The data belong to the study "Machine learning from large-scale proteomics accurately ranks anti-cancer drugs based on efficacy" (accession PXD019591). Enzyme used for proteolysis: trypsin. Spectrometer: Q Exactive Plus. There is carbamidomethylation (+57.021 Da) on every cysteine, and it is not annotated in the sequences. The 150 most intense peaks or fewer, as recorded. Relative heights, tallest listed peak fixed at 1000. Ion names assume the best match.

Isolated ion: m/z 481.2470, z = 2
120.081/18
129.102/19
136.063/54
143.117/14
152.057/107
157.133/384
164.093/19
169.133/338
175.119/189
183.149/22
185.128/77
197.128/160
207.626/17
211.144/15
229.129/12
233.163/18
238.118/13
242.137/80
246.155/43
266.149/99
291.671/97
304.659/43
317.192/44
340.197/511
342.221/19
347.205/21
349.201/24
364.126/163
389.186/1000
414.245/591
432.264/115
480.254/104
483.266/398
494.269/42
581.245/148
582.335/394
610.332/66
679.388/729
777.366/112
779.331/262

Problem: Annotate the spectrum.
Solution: 175.119: y1 +R, 246.155: y2 +A, 317.192: y3 +A, 414.245: y4 +P, 207.626: y4 2+, 581.245: y5 +S[+79.9663], 777.366: y7 +PV, 389.186: y7 2+, 185.128: b2 +AL, 229.129: y2-NH3, 483.266: y5-H3PO4, 242.137: y5-H3PO4 2+, 582.335: y6-H3PO4, 291.671: y6-H3PO4 2+, 679.388: y7-H3PO4, 340.197: y7-H3PO4 2+, 157.133: a2, 169.133: internal PV-CO, 183.149: internal LP-CO, 197.128: internal PV, 211.144: internal LP, 364.126: internal PVS[+79.9663]

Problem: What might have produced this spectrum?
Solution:
- ALPVS[+79.9663]PAAR, probability 99%

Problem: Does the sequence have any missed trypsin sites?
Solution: No site was missed.